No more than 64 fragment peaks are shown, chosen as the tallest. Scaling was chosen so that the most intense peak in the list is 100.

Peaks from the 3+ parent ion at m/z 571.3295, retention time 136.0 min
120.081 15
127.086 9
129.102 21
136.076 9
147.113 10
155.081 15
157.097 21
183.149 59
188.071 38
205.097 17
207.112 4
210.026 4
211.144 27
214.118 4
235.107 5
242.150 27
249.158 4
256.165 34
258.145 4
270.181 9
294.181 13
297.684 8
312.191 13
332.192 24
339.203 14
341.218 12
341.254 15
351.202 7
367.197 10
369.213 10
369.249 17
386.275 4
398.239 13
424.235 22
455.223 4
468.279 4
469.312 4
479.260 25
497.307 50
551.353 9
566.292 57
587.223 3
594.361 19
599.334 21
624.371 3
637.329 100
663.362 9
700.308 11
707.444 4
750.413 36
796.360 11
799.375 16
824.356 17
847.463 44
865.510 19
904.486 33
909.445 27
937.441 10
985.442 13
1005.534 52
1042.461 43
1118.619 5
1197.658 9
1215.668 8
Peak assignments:
ion	m/z
immonium F	120.081
GP-CO internal	127.086
a2	129.102
y1	147.113
GP internal	155.081
b2	157.097
PL-CO internal	183.149
FG internal	205.097
SF-CO internal	207.112
PL internal	211.144
SF internal	235.107
LQ internal	242.150
b3	256.165
y2-NH3	258.145
GVL internal	270.181
PLT-H2O internal	294.181
PLT internal	312.191
y3	332.192
LQP internal	339.203
VLQ internal	341.218
a4	341.254
y7-NH3²⁺	367.197
PLTG internal	369.213
b4	369.249
GVLQ internal	398.239
y8²⁺	424.235
a5	469.312
y4	479.260
b5	497.307
y5	566.292
b6	594.361
y12-H2O²⁺	599.334
y6	637.329
y13-H2O²⁺	663.362
b7	707.444
y7	750.413
y8	847.463
b9	865.510
y9	904.486
y10	1005.534
y11	1118.619
y12-H2O	1197.658
y12	1215.668
Match: VGVLQPLTGPIASFGQK
Posterior probability: 99%
Other possibilities: none found
Modified residues: none
Chemical formula: C79H130N20O22
Calculated monoisotopic mass: 1710.9669 Da
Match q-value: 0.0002
Protein: High affinity branched-chain amino acid ABC transporter, periplasmic amino acid-binding protein (NAMH_0078, B9L7B1)
Precursor neutral mass: 1710.967 Da

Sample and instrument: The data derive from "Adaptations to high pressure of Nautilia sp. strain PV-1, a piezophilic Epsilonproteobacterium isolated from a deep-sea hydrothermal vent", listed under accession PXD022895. This sample is of Nautilia sp. PV-1 origin. The study examines how hydrostatic pressure affects protein expression in a piezophilic, thermophilic, chemolithoautotrophic deep-sea vent bacterium. Cells were grown in a high-pressure continuous culture at high pressure (20 MPa) and low pressure, and in low-pressure batch culture, and compared by label-free spectral-counting proteomics with two biological and two technical replicates. The sample: strain: PV-1; material: cells; genome: NZ_CP026530. Proteins were digested with trypsin. The data come from Q Exactive HF.